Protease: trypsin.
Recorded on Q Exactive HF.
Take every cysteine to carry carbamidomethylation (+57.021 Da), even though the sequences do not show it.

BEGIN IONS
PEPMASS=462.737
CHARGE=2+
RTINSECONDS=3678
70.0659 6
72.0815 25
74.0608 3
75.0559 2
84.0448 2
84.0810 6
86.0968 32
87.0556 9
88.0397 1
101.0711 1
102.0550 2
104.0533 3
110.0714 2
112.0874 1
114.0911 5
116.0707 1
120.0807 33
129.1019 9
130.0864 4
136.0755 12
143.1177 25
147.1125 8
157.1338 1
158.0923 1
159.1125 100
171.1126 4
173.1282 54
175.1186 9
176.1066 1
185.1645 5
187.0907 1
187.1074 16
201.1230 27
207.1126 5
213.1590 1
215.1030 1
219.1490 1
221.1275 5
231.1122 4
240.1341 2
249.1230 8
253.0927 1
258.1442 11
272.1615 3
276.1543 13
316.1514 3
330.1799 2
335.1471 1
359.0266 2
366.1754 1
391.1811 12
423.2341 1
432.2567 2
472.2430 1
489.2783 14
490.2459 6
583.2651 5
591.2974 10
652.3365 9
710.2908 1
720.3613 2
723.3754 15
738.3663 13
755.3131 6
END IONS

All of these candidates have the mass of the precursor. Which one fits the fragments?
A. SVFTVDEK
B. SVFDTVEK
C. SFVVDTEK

Option A, SVFTVDEK.

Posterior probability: 99%
Peaks accounted for: 72.0815 immonium V, 74.0608 immonium T, 84.0448 immonium E-H2O, 84.0810 immonium K-NH3, 88.0397 immonium D, 102.0550 immonium E, 120.0807 immonium F, 129.1019 y1-H2O, 130.0864 y1-NH3, 147.1125 y1, 159.1125 a2, 187.1074 b2, 215.1030 internal-VD, 221.1275 internal-FT-CO, 231.1122 internal-FT-H2O, 249.1230 internal-FT, 258.1442 y2-H2O, 276.1543 y2, 316.1514 internal-TVD, 391.1811 y3, 472.2430 y4-H2O, 490.2459 y4, 591.2974 y5, 720.3613 y6-H2O, 738.3663 y6
Another precursor seems to contribute: SLAYGGLSR, 2+, precursor 462.25. Ions: 175.1186 y1, 201.1230 b2, 272.1615 b3, 432.2567 y4, 489.2783 y5, 652.3365 y6, 723.3754 y7